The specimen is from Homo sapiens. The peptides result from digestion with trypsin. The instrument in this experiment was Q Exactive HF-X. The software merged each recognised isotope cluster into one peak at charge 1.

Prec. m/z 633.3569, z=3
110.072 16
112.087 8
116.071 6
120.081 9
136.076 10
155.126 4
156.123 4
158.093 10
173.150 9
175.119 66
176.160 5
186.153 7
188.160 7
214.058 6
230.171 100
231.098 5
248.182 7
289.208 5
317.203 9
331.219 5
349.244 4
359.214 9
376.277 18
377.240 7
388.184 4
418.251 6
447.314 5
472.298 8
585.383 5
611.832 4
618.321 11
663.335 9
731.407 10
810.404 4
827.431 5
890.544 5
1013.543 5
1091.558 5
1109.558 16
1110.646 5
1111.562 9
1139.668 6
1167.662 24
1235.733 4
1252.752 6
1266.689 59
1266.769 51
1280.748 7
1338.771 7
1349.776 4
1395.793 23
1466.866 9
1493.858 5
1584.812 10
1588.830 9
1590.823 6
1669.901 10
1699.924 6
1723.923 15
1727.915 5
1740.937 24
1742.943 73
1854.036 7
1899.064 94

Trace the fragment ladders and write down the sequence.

Precursor: m/z 633.3569; charge: 3+; neutral mass: 1897.049 Da.

y ladder (C-terminus first), start = water + proton (19.018):
y1 175.119: +156.101 = R
y? 618.321: +443.202 = an unresolved gap
y? 731.407: +113.086 = L/I
y? 1235.733: +504.326 = a gap consistent with F + K(+229.16)
y? 1349.776: +114.043 = N
Intact peptide (MH+) less the final y ion: 548.28 = an unresolved gap

From a start of one proton (1.007), the b ions read from the N-terminal end:
b1 317.203: +316.196 = S with the terminal +229.16
b2 418.251: +101.048 = T
b4 663.335: +245.084 = a gap consistent with M + N
b5 810.404: +147.069 = F
b6 1167.662: +357.258 = K(+229.16)
b7 1280.748: +113.086 = L/I
b? 1493.858: +213.110 = a gap consistent with G + R, or N + V
From the final b ion to the whole peptide (MH+ minus water): 386.19 = an unresolved gap

Across the two ladders, b 418.251 to the complement of y 1349.776: 131.04 = M
Across the two ladders, b 1493.858 to the complement of y 175.119: 230.09 = a gap consistent with E + T

Putting the steps together: [+229.1629]-STMNFK[+229.1629]L[213.110][230.09]R. This is not a full sequence. Each L may be isoleucine.

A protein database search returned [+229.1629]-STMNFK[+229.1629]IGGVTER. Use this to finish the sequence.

GGV weighs 213.111, for the gap of 213.110.
TE weighs 230.090, for the gap of 230.09.
Total: 1897.050 Da calculated, 1897.049 Da from the precursor.

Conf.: 99%
Identified fragments:
112.087 R-NH3 immonium
120.081 F immonium
158.093 y1-NH3
175.119 y1
230.171 intact tag
289.208 a1
317.203 b1
388.184 y3-NH3
418.251 b2
618.321 y6
663.335 b4
731.407 y7
810.404 b5
1139.668 a6
1167.662 b6
1235.733 y9
1252.752 a7
1280.748 b7
1349.776 y10
1493.858 b10